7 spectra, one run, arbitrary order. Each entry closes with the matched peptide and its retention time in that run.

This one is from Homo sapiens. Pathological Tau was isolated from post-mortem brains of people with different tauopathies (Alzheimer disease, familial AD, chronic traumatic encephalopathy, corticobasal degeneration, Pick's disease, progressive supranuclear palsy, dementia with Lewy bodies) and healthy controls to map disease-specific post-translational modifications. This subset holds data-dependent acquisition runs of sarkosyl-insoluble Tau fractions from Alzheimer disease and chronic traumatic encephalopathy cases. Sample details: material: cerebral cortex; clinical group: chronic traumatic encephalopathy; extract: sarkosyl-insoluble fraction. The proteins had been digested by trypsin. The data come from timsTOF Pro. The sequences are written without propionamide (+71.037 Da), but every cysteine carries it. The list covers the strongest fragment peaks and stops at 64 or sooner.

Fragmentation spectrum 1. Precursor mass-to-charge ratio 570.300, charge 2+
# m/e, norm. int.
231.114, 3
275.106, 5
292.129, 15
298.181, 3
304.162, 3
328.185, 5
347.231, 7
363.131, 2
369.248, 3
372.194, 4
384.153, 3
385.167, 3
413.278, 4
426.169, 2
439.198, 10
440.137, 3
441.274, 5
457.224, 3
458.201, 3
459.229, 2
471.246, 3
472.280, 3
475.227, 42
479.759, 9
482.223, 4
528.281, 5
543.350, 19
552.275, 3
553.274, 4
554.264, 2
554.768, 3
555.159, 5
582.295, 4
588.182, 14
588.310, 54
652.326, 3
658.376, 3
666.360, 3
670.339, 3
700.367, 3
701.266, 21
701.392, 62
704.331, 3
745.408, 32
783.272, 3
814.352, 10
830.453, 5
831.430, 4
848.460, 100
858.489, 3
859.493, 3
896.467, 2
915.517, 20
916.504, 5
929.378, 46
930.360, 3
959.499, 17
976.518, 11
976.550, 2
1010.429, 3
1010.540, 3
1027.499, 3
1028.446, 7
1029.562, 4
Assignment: YQFLLGNER
Assignment confidence: very high, 99%
What each peak is: 275.106: b2-NH3; 292.129: b2; 304.162: y2; 439.198: b3; 458.201: y4-NH3; 475.227: y4; 479.759: y8-H2O(2+); 552.275: b4; 588.310: y5; 701.392: y6; 830.453: y7-H2O; 831.430: y7-NH3; 848.460: y7; 959.499: y8-NH3; 976.518: y8
RT (min): 52.1

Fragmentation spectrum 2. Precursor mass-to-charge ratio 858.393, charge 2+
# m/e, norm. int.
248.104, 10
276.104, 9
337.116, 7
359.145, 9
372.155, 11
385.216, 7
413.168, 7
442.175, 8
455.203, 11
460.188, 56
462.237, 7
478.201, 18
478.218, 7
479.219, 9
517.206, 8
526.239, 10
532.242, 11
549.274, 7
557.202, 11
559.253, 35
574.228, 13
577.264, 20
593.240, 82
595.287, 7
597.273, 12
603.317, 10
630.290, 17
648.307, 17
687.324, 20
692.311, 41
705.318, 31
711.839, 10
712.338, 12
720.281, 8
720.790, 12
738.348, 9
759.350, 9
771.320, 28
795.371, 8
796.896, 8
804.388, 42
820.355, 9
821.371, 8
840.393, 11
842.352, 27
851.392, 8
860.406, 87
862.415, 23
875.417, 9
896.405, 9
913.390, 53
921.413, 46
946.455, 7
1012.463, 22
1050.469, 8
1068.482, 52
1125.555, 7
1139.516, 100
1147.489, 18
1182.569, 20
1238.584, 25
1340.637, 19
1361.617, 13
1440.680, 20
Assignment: TCTTVAFTQVN(+0.98)SEDK
Assignment confidence: very high, 98%
What each peak is: 248.104: a2; 276.104: b2; 359.145: b3-H2O; 460.188: b4-H2O; 478.201: b4; 478.218: y4; 526.239: y9-NH3(2+); 559.253: b5-H2O; 577.264: b5; 593.240: y5; 630.290: b6-H2O; 648.307: b6; 692.311: y6; 711.839: y13-H2O(2+); 712.338: y13-NH3(2+); 795.371: b7; 820.355: y7; 896.405: b8; 921.413: y8; 1050.469: y9-H2O; 1068.482: y9; 1139.516: y10; 1238.584: b11; 1440.680: y13
RT (min): 42.0

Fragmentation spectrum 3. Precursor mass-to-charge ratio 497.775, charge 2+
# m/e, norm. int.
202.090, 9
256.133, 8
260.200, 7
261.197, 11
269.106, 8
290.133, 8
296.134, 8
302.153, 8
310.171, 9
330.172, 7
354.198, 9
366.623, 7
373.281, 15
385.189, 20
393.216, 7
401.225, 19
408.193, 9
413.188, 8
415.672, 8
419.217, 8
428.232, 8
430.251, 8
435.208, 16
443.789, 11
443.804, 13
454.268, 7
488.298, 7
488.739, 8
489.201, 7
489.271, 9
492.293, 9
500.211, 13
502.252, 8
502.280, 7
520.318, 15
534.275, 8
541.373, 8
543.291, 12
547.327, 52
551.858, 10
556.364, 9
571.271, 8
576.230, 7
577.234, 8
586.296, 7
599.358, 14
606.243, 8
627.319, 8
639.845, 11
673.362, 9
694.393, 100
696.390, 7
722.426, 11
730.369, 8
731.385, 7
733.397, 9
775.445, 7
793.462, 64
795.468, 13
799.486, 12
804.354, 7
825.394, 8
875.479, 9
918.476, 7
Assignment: SNVFCLIK
Assignment confidence: very high, 99%
What each peak is: 260.200: y2; 373.281: y3; 401.225: int CLI; 435.208: int FCL; 534.275: int VFCL; 547.327: y4; 694.393: y5; 793.462: y6
RT (min): 58.0

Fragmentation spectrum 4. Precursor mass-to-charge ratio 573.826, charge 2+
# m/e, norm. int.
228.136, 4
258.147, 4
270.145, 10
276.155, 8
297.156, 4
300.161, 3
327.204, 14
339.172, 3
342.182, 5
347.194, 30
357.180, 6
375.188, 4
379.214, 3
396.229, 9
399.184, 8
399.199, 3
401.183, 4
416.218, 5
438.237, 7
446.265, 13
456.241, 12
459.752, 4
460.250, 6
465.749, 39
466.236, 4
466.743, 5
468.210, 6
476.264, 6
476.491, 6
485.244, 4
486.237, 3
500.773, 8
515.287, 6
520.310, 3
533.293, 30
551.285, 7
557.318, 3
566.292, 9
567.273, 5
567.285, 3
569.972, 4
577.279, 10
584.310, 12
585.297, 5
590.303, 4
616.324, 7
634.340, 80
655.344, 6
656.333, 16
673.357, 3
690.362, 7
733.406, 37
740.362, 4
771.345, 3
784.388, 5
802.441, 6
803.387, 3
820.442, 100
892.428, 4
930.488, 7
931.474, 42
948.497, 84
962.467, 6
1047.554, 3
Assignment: VVQSVTSVAEK
Assignment confidence: very high, 99%
What each peak is: 228.136: int VQ; 258.147: y2-H2O; 276.155: y2; 327.204: b3; 347.194: y3; 375.188: int SVTS; 396.229: b4-H2O; 446.265: y4; 465.749: y9-H2O(2+); 466.236: y9-NH3(2+); 515.287: y5-H2O; 533.293: y5; 616.324: y6-H2O; 634.340: y6; 733.406: y7; 802.441: y8-H2O; 820.442: y8; 930.488: y9-H2O; 931.474: y9-NH3; 948.497: y9; 1047.554: y10
RT (min): 24.2

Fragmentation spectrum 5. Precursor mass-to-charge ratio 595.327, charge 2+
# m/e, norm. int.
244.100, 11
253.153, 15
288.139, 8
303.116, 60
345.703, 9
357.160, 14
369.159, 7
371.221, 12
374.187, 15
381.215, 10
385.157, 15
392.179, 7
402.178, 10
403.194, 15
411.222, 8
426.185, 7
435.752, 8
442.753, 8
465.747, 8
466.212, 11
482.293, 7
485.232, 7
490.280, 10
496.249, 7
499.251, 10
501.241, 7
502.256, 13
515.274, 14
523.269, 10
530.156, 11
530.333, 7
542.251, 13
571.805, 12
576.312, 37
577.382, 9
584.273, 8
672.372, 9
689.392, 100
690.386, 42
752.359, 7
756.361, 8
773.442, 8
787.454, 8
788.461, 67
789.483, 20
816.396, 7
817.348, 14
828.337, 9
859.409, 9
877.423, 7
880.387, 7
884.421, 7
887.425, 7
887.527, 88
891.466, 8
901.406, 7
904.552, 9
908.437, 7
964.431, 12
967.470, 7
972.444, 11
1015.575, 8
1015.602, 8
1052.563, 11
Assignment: CQVVISSNLR
Assignment confidence: very high, 99%
What each peak is: 303.116: b2; 374.187: a3; 385.157: b3-NH3; 402.178: b3; 435.752: y8-NH3(2+); 501.241: b4; 576.312: y5; 672.372: y6-NH3; 689.392: y6; 788.461: y7; 884.421: b8-H2O; 887.527: y8; 1015.602: y9
RT (min): 36.6

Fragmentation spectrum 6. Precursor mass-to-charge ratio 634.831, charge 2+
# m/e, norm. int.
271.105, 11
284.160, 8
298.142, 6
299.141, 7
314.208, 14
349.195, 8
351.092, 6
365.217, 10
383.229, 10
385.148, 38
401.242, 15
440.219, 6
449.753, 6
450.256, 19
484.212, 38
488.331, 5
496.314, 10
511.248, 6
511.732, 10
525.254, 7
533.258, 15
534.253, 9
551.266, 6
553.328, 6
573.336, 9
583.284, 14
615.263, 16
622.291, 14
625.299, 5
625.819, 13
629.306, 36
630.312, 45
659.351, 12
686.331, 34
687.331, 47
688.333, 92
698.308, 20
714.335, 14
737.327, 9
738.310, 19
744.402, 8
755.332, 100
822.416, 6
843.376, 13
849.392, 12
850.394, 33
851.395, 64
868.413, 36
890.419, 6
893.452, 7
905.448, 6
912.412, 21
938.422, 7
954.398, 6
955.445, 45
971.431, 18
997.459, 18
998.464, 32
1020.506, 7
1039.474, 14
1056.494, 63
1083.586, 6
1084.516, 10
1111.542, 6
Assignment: LVTSIGDVVNHD
Assignment confidence: very high, 99%
What each peak is: 271.105: y2; 314.208: b3; 383.229: b4-H2O; 385.148: y3; 401.242: b4; 484.212: y4; 496.314: b5-H2O; 553.328: b6-H2O; 583.284: y5; 625.819: prec-H2O(2+); 698.308: y6; 737.327: y7-H2O; 738.310: y7-NH3; 755.332: y7; 850.394: y8-H2O; 851.395: y8-NH3; 868.413: y8; 938.422: y9-NH3; 955.445: y9; 1039.474: y10-NH3; 1056.494: y10
RT (min): 52.1

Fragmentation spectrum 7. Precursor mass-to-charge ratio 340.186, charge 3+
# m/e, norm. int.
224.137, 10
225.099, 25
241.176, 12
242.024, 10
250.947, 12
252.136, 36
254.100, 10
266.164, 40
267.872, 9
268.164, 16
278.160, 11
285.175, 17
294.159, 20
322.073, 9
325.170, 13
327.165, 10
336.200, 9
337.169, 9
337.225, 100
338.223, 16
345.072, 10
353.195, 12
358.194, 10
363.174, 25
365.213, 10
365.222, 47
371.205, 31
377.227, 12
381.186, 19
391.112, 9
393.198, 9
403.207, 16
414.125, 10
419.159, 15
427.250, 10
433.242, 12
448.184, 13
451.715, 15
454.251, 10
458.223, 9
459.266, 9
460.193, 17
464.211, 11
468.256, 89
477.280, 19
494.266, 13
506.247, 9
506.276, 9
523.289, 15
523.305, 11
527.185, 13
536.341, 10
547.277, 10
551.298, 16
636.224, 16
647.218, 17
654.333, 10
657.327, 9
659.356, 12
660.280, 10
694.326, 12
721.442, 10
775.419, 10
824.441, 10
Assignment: PPGIWPSHK
Assignment confidence: high, 95%
What each peak is: 224.137: a3; 252.136: b3; 268.164: int PGI; 337.225: a4; 353.195: y3-H2O; 365.222: b4; 371.205: y3; 468.256: y4; 523.305: a5; 551.298: b5; 654.333: y5; 824.441: y7
RT (min): 25.3